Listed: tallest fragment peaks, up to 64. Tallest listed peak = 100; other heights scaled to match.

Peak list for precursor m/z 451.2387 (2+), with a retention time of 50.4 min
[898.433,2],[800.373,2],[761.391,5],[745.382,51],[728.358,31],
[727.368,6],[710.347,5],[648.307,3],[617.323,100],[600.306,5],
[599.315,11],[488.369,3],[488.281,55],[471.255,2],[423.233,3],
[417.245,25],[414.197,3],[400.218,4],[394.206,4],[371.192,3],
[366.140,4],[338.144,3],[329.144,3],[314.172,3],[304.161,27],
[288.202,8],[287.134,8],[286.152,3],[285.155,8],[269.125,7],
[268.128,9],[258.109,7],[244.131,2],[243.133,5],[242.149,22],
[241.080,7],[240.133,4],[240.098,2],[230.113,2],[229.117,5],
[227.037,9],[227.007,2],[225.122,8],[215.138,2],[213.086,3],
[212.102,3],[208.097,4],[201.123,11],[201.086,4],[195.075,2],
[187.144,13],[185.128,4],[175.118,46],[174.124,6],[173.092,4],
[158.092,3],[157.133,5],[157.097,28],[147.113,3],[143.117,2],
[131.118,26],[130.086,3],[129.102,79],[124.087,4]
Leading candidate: (+43.01)-LQEALER
Certainty: 90%
Other contenders: none close
Mods: carbamylation on the N-terminus
Molecular formula: C37H64N12O14
Intensity explained: 74%
Neutral mass: 900.463 Da
Stretches of unproven order: none
Peak assignments: y1 = 175.12 | y2 = 304.16 | y3 = 417.25 | y4 = 488.28 | y5 = 617.32 | y6 = 745.38 | b1 = 157.10 | b2 = 285.16 | b3 = 414.20 | y1-NH3 = 158.09 | y2-H2O = 286.15 | y2-NH3 = 287.13 | y3-NH3 = 400.22 | y4-NH3 = 471.26 | y5-H2O = 599.32 | y6-NH3 = 728.36 | b2-NH3 = 268.13 | a1 = 129.10 | int(AL-CO) = 157.13 | int(EA-CO) = 173.09 | int(AL) = 185.13 | int(EA) = 201.09 | int(LE-CO) = 215.14 | int(LE-H2O) = 225.12 | int(QE-CO) = 230.11 | int(QE-H2O) = 240.10 | int(LE) = 243.13 | int(QE) = 258.11 | int(EAL) = 314.17 | int(QEA) = 329.14

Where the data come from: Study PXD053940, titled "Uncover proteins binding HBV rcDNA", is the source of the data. Sample organism: Homo sapiens. Host proteins taking part in repair of hepatitis B virus relaxed circular DNA into cccDNA were sought with an in vitro repair system. Streptavidin beads carrying biotinylated HBV rcDNA, or beads without rcDNA as control, were incubated with HepG2-NTCP-K7 cell extract, and the bound proteins were identified by mass spectrometry. Sample details: strain: HepG2-NTCP-K7; material: cell extract; time: 5 min; extract: streptavidin bead pull-down, urea elution. Digested with trypsin. The fragmentation method was HCD, and the measurements were made on Orbitrap Exploris 480.